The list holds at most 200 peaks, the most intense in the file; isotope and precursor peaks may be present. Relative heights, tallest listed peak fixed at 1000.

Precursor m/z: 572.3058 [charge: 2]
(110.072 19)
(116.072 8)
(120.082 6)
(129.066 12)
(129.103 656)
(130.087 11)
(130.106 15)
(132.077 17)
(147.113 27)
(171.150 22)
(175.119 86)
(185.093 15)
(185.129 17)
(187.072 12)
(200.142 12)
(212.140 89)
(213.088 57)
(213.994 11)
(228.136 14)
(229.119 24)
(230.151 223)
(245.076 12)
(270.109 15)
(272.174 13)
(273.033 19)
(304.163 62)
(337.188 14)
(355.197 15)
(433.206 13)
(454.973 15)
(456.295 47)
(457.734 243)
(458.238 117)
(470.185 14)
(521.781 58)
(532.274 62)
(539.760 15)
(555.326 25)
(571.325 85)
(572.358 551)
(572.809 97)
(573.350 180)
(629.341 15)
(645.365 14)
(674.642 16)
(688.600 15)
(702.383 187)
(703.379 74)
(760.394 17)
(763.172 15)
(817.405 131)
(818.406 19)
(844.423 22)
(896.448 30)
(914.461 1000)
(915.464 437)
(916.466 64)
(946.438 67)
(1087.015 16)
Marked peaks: 175.119 y1, 304.163 y2, 433.206 y3, 532.274 y4, 645.365 y5, 702.383 y6, 817.405 y7, 914.461 y8, 457.734 y8^2, 521.781 y9^2, 230.151 b2, 896.448 y8-H2O, 212.140 b2-H2O, 185.093 internal PD-CO, 213.088 internal PD, 229.119 internal VE, 270.109 internal PDG, 458.238 y8^2+i, 818.406 y7+i, 915.464 y8+i, 916.466 y8+2i
Interpretation: TKPDGIVEER
Certainty: 99%
Modifications: none
Molecular formula: C48H82N14O18
Calculated mass: 1142.5932 Da
Precursor error: +3.4 ppm
Explained intensity: 57%
Source protein: HCLS1-associated protein X-1 (HAX1, O00165)
Protein positions: 217-226
Species: Homo sapiens

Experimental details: The sample was sourced from Homo sapiens. Which fragmentation method? HCD.